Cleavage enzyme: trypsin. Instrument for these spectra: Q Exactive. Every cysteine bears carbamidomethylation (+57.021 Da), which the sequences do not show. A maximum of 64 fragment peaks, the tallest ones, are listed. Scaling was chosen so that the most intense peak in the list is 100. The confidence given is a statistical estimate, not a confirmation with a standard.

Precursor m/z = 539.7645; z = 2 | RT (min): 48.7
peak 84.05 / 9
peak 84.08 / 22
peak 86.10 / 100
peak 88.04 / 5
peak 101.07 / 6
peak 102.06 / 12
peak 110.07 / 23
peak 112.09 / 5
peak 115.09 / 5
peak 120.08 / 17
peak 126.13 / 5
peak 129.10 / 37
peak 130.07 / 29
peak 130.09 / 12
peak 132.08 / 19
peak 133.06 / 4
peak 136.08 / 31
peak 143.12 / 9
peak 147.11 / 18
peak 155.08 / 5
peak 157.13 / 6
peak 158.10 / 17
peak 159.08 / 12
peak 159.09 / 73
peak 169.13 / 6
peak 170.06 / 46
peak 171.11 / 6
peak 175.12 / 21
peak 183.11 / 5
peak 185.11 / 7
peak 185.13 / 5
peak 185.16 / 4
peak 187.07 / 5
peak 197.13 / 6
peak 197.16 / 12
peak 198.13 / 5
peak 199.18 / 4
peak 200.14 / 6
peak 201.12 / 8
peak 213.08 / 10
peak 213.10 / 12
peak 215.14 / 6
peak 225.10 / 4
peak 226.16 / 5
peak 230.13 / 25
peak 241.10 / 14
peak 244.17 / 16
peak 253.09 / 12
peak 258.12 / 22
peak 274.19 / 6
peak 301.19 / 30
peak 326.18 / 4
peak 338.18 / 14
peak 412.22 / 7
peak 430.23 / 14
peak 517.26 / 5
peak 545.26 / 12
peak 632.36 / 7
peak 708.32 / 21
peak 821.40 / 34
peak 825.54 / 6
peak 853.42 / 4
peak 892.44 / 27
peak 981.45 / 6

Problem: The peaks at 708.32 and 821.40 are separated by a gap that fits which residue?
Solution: A gap of 113.08 fits leucine or isoleucine (L/I), residue mass 113.08.

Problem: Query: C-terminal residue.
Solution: K = lysine.

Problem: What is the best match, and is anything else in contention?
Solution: WALYDEGPK
Est. probability: 99%

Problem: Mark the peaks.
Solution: 84.05 is imm E-H2O | 84.08 is imm K-NH3 | 86.10 is imm L/I | 88.04 is imm D | 102.06 is imm E | 129.10 is y1-H2O | 130.09 is y1-NH3 | 136.08 is imm Y | 147.11 is y1 | 155.08 is internal-GP | 157.13 is internal-AL-CO | 159.08 is internal-EG-CO | 159.09 is imm W | 185.13 is internal-AL | 187.07 is internal-EG | 226.16 is y2-H2O | 230.13 is a2 | 244.17 is y2 | 258.12 is b2 | 301.19 is y3 | 412.22 is y4-H2O | 430.23 is y4 | 545.26 is y5 | 708.32 is y6 | 821.40 is y7 | 892.44 is y8

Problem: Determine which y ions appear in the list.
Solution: y1, y2, y3, y4, y5, y6, y7 and y8.

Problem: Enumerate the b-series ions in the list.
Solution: b2.

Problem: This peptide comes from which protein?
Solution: Peptidase M14 carboxypeptidase A domain-containing protein (MXAN_5846, Q1D040), residues 131 to 139.

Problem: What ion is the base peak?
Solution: You are looking at imm L/I at m/z 86.10, which corresponds to the immonium ion of leucine or isoleucine.